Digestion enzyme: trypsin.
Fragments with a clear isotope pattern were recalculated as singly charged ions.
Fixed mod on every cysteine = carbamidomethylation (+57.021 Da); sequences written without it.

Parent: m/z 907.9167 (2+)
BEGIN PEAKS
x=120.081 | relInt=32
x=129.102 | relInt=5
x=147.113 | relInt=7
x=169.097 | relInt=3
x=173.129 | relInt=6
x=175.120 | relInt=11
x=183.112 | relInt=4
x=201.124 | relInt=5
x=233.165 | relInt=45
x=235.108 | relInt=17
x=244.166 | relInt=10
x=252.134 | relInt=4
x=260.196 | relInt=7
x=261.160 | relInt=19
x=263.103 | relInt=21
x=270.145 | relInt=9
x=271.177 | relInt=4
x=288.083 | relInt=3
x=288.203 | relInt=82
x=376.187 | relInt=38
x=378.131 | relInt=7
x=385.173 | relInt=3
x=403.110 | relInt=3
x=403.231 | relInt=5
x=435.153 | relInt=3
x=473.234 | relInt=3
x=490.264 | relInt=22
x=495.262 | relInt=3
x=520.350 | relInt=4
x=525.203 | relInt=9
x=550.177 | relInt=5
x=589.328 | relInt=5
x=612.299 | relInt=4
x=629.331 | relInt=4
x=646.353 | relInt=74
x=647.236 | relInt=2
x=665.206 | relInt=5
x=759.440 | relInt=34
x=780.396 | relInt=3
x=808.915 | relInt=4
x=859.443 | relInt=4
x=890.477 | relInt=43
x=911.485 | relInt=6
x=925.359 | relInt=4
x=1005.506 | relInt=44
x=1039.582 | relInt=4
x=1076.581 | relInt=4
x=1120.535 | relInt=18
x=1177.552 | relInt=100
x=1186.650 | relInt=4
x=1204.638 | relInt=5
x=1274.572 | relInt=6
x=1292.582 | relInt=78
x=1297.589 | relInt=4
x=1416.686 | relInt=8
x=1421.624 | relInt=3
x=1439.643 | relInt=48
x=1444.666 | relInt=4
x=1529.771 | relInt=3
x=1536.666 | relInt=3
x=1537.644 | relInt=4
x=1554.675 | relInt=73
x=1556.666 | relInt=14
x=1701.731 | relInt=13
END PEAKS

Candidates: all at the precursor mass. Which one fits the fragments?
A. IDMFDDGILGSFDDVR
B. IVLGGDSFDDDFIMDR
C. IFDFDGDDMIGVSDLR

Selected: C, IFDFDGDDMIGVSDLR.

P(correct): 99%
Assignments:
* 120.081 = immonium F
* 175.120 = y1
* 233.165 = a2
* 235.108 = internal FD-CO
* 261.160 = b2
* 263.103 = internal FD
* 271.177 = y2-NH3
* 288.083 = internal DGD
* 288.203 = y2
* 376.187 = b3
* 378.131 = internal DFD
* 403.110 = internal DGDD
* 403.231 = y3
* 435.153 = internal DFDG
* 473.234 = y4-NH3
* 490.264 = y4
* 525.203 = internal FDFD
* 589.328 = y5
* 629.331 = y6-NH3
* 646.353 = y6
* 759.440 = y7
* 890.477 = y8
* 925.359 = b8
* 1005.506 = y9
* 1120.535 = y10
* 1177.552 = y11
* 1274.572 = y12-H2O
* 1292.582 = y12
* 1439.643 = y13
* 1536.666 = y14-H2O
* 1537.644 = y14-NH3
* 1554.675 = y14
* 1701.731 = y15